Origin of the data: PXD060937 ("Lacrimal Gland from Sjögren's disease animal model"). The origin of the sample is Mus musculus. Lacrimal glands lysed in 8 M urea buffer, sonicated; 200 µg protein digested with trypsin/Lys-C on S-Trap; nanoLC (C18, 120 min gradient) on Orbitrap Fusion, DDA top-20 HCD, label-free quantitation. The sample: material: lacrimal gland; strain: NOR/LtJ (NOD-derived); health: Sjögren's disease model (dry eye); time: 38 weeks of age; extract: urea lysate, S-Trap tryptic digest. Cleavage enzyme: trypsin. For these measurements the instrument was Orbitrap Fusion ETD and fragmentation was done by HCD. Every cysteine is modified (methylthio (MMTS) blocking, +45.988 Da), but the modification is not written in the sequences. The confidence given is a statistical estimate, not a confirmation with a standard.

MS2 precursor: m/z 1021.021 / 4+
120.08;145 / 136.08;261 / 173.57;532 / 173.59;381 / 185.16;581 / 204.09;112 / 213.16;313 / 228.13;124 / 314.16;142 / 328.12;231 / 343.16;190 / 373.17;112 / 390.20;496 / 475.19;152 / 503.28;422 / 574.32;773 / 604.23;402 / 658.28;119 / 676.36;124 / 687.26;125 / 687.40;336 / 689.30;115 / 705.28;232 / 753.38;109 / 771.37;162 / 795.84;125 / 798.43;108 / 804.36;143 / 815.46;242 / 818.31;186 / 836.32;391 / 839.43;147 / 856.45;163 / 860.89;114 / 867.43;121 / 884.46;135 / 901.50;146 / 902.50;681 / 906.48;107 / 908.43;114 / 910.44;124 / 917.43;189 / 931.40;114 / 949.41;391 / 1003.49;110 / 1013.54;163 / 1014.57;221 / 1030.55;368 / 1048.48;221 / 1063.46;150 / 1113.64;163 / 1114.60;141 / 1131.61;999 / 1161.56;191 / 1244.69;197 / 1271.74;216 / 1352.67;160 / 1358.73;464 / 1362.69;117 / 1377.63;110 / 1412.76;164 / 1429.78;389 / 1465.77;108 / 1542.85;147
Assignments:
  390.20 y3 +NEK
  503.28 y4 +L
  574.32 y5 +A
  687.40 y6 +I
  815.46 y7 +Q
  902.50 y8 +S
  1030.55 y9 +Q
  1131.61 y10 +T
  1244.69 y11 +L
  1358.73 y12 +N
  1429.78 y13 +A
  1542.85 y14 +L
  213.16 b2 +IV
  917.43 b8
  1048.48 b9 +M
  1161.56 b10 +L
  373.17 y3-NH3
  798.43 y7-NH3
  1013.54 y9-NH3
  1412.76 y13-NH3
  185.16 a2
  228.13 int. LN
  328.12 int. PDD
  343.16 int. IND
  475.19 int. PDDF
  604.23 int. PDDFE
  705.28 int. PDDFET
  120.08 immonium F
  136.08 immonium Y
Putative peptide: IVPDDFETMLNSNINDLLMVTYLANLTQSQIALNEK
Match confidence: 0.90
Close rivals: none
Mods: none | Chemical formula: C179H290N44O60S2 | Matched intensity: 61% | Backbone bonds with an ion: 16 of 35 | Protein match: Eukaryotic translation initiation factor 3 subunit F (Eif3f, Q9DCH4) | Organism: Mus musculus | Neutral mass: 4080.055 Da | Stretches of unproven order: I1-V2, P3-T8, N11-Y22, N34-K36